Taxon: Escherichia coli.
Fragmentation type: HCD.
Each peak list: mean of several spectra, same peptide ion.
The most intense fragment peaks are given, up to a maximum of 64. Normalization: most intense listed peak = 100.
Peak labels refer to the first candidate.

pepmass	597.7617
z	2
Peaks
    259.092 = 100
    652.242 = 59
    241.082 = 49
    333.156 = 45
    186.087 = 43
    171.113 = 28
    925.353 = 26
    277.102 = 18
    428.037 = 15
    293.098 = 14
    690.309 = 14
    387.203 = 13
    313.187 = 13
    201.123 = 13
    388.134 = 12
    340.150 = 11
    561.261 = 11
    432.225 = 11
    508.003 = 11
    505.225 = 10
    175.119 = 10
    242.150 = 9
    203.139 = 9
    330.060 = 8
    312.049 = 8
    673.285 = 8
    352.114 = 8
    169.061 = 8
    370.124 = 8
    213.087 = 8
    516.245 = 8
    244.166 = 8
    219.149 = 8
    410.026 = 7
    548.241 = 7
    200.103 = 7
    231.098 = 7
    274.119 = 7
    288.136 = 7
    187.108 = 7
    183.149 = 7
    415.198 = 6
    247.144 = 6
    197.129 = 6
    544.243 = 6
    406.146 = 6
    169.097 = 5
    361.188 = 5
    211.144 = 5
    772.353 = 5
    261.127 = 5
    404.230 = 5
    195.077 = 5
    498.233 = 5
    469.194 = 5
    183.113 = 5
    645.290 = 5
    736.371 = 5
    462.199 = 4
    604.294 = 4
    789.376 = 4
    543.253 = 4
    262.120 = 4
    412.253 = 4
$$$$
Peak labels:
- y2, 277.102
- y3, 406.146
- b2, 186.087
- b3, 333.156
- b4, 432.225
- b5, 561.261
- b6, 690.309
- b7, 789.376
- y2-H2O, 259.092
- y3-H2O, 388.134
- b2-NH3, 169.061
- b4-NH3, 415.198
- b5-H2O, 543.253
- b5-NH3, 544.243
- b6-NH3, 673.285
- b7-NH3, 772.353
- a4, 404.230
- internal-NFV, 361.188
- internal-FVEE, 505.225
Suggested sequence: ANFVEEVEEE [confident]
Elemental formula: C51H75N11O22
Monoisotopic mass: 1193.5088 Da
Matched intensity: 40%
Backbone bonds with an ion: 7 of 9
Source protein: Ribosome-associated inhibitor A (raiA, P0AD49)
Location: 104-113
Order not shown by the fragments: A1-N2